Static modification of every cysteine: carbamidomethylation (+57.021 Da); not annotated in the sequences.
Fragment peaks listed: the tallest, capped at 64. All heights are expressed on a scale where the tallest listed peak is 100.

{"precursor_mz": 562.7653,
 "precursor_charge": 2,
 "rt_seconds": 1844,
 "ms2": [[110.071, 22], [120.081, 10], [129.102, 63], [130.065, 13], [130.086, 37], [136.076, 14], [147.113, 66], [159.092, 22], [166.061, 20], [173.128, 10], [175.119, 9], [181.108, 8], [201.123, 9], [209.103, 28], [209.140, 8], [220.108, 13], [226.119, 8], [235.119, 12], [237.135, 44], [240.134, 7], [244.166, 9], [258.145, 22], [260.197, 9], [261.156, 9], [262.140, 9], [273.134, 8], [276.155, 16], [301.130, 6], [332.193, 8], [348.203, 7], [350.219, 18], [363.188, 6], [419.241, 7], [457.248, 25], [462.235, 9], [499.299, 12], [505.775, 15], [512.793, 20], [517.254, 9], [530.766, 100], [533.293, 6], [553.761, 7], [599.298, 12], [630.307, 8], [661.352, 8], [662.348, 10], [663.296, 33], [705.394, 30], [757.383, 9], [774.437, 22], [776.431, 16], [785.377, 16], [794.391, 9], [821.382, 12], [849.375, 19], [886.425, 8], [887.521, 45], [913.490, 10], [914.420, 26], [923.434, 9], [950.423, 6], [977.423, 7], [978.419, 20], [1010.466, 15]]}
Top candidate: M[+15.9949]RDIMWEK
Probability correct: 0.90
Alternatives: MRDIM[+15.9949]WEK - 0.10
Same sequence; the site is what is uncertain.
Modified residues: oxidation on M1; Elemental formula: C48H77N13O14S2; Theoretical neutral mass: 1123.5154 Da; Explained intensity: 44%; Backbone bonds with an ion: 4 of 7; Organism: Sulfurospirillum multivorans; Precursor neutral mass: 1123.516 Da; Order not shown by the fragments: M1-R2, D3-M5
Ion assignments for the first candidate: 530.77 [precursor-CH4SO++] | 147.11 [y1] | 129.10 [y1-H2O] | 130.09 [y1-NH3] | 663.30 [b5] | 914.42 [b7-CH4SO] | 159.09 [Imm-W] | 258.15 [y2-H2O] | 978.42 [b7] | 849.38 [b6] | 276.16 [y2] | 785.38 [b6-CH4SO] | 821.38 [y6] | 599.30 [b5-CH4SO] | 462.24 [y3] | 553.76 [precursor-H2O++] | 950.42 [a7]
Probably co-isolated: LPHAPYIANK/2 at m/z 562.32, with 261.16 [y2] | 332.19 [y3] | 348.20 [b3] | 419.24 [b4] | 705.39 [y6] | 776.43 [y7] | 913.49 [y8]

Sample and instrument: The study covers Sulfurospirillum multivorans and Sulfurospirillum cavolei NBRC 109482. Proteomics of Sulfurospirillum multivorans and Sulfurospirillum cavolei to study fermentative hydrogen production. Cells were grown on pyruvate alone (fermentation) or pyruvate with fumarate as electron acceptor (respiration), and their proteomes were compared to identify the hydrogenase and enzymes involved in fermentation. The sample: material: cells; extract: crude extract, short SDS gel cleanup. Proteins were subjected to digestion with trypsin. Which instrument and fragmentation? Orbitrap Fusion and HCD.